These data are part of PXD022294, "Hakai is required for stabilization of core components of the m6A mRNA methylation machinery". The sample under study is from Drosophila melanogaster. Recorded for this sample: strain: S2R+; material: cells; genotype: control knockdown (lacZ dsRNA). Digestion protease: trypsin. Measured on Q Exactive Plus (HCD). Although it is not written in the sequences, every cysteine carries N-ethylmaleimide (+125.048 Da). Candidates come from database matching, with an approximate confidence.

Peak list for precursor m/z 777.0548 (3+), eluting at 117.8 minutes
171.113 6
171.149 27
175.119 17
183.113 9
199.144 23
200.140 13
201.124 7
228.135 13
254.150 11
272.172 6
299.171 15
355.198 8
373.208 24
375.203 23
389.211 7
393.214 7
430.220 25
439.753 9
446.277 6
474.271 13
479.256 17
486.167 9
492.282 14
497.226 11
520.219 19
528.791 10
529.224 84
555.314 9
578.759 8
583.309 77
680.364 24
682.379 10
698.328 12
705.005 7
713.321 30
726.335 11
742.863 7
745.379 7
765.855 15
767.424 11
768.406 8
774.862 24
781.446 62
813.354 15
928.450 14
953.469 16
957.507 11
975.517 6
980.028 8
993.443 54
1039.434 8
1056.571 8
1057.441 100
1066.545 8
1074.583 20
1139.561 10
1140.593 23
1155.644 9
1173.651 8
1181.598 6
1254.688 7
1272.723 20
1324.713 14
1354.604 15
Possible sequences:
#1 VVPKEEVPPPTVPM[+15.9949]DYSW[+15.9949]AR	70%
Peak identities: 175.119: y1+ +R; 698.328: y5+; 813.354: y6+ +D; 1057.441: y8+ +PM[+15.9949]; 529.224: y8++; 578.759: y9++ +V; 1354.604: y11+ +PT; 726.335: y12++ +P; 774.862: y13++ +P; 199.144: b2+ +VV; 682.379: b6+; 781.446: b7+ +V; 439.753: b8++ +P; 1173.651: b11+ +PPT; 1272.723: b12+ +V; 430.220: y3-H2O+; 993.443: y8-CH4SO+; 1039.434: y8-H2O+; 497.226: y8-CH4SO++; 520.219: y8-H2O++; 742.863: y13-CH4SO++; 765.855: y13-H2O++; 1155.644: b11-H2O+; 171.149: a2+; 183.113: TV-H2O internal; 201.124: TV internal; 355.198: PKE internal; 393.214: PPPT internal; 492.282: PPPTV internal; 583.309: PKEEV internal; 680.364: PKEEVP internal